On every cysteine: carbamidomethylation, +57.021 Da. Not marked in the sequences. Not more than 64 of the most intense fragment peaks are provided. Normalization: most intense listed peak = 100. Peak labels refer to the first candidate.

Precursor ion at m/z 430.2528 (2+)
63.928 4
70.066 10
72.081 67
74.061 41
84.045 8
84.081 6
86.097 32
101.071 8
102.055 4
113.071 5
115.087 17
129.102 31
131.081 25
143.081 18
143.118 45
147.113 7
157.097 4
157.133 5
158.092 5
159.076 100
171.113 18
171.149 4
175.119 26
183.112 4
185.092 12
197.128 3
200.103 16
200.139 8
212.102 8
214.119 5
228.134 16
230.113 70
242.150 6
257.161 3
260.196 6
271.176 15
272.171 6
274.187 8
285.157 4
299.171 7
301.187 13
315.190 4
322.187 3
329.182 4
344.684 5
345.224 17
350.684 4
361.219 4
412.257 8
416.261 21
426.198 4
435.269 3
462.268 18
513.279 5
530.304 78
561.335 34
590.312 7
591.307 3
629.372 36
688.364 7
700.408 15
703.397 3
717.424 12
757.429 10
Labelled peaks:
72.081,Imm-V
74.061,Imm-T
561.335,y5
175.119,y1
462.268,y4
143.081,b2
115.087,a2
200.103,b3
228.134,internal AGV
271.176,a4
717.424,y7
299.171,b4
158.092,y1-NH3
361.219,y3
Proposed sequence: AAGVVTVSR
Chance of being right: 95%
Formula: C36H66N12O12 | Calculated mass: 858.4923 Da | Mass error: -1.5 ppm | Bonds covered: 6 of 8 | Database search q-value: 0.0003 | Order taken from the database: V7-S8

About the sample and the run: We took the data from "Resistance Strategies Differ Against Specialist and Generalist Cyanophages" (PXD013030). Sample details: organism: Synechococcus; treatment: cyanophage infection. Digestion of the proteins employed trypsin. Spectra were recorded on Q Exactive using HCD fragmentation.